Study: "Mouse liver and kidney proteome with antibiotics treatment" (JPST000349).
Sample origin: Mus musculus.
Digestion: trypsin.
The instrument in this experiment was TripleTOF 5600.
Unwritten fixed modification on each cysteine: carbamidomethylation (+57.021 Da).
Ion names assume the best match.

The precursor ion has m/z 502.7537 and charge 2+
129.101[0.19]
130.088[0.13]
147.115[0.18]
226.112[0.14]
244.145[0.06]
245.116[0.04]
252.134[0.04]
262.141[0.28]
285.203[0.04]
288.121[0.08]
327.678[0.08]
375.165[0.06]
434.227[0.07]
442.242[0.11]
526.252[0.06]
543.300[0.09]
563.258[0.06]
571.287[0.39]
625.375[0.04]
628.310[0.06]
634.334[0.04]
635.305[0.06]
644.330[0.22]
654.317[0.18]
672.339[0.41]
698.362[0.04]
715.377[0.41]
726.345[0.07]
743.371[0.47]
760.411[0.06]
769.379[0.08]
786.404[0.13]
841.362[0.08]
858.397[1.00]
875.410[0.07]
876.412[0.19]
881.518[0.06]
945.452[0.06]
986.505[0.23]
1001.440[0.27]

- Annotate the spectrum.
  y1 +K (147.115), y2 +D (262.141), y4 +TA (434.227), b4 (442.242), b5 +E (571.287), b6 +T (672.339), b7 +A (743.371), b8 +D (858.397), y1-NH3 (130.088), y2-NH3 (245.116), b6-H2O (654.317), b7-NH3 (726.345), a3 (285.203), a7 (715.377), TAD internal (288.121)

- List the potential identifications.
  RGVEETADK - very high